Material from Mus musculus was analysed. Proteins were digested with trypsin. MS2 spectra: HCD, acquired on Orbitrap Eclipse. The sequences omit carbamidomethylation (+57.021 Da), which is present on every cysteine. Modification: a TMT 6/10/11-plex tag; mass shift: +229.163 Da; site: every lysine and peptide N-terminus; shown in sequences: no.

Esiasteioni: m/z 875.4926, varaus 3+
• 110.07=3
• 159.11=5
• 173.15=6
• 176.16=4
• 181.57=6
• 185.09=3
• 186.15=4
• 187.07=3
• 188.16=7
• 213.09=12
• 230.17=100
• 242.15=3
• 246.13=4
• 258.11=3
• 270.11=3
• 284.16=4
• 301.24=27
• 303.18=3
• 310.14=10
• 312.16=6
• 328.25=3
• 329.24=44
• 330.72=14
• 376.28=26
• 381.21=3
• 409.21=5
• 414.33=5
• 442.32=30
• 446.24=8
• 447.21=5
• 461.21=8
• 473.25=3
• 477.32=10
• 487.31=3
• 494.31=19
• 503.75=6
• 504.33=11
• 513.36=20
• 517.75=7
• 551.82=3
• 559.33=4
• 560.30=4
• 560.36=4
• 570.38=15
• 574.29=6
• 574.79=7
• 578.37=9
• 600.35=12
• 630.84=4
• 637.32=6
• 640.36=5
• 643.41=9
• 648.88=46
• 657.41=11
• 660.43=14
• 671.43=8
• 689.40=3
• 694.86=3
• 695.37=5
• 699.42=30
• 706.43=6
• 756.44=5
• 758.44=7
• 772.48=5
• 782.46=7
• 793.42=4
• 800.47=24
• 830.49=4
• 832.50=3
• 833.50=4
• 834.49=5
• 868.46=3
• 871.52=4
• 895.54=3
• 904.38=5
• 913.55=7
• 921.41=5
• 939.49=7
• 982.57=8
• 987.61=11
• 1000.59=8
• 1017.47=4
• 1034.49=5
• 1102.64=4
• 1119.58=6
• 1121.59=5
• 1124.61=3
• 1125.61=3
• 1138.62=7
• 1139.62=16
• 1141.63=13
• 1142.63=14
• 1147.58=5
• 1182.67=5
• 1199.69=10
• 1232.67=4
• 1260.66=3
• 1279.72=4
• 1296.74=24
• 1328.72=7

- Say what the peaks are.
  376.28 (y1), 504.33 (y2), 660.43 (y3), 330.72 (y3^2), 987.61 (y6), 494.31 (y6^2), 1102.64 (y7), 551.82 (y7^2), 1199.69 (y8), 600.35 (y8^2), 1296.74 (y9), 648.88 (y9^2), 329.24 (b1), 442.32 (b2), 513.36 (b3), 570.38 (b4), 699.42 (b5), 800.47 (b6), 913.55 (b7), 1000.59 (b8), 1328.72 (b11), 487.31 (y2-17), 643.41 (y3-17), 758.44 (y4-17), 871.52 (y5-17), 1182.67 (y8-17), 1279.72 (y9-17), 640.36 (y9-17^2), 1139.62 (y19-18^2), 782.46 (b6-18), 895.54 (b7-18), 982.57 (b8-18), 301.24 (a1), 414.33 (a2), 671.43 (a5), 772.48 (a6), 185.09 (internal-DP-28), 187.07 (internal-GE), 213.09 (internal-DP), 242.15 (internal-LAG), 258.11 (internal-AGE), 310.14 (internal-DPP), 312.16 (internal-PDV), 409.21 (internal-PPDV), 637.32 (internal-PPDVLD), 230.17 (whole tag)

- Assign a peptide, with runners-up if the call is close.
  1) VLAGETLSVNDPPDVLDRQK | 0.99
Probable co-eluting peptide: MRDCELLLQECIQQTTK (3+), giving 477.32 (y2), 578.37 (y3), 706.43 (y4), 834.49 (y5), 921.41 (b5), 1034.49 (b6), 1147.58 (b7), 1260.66 (b8)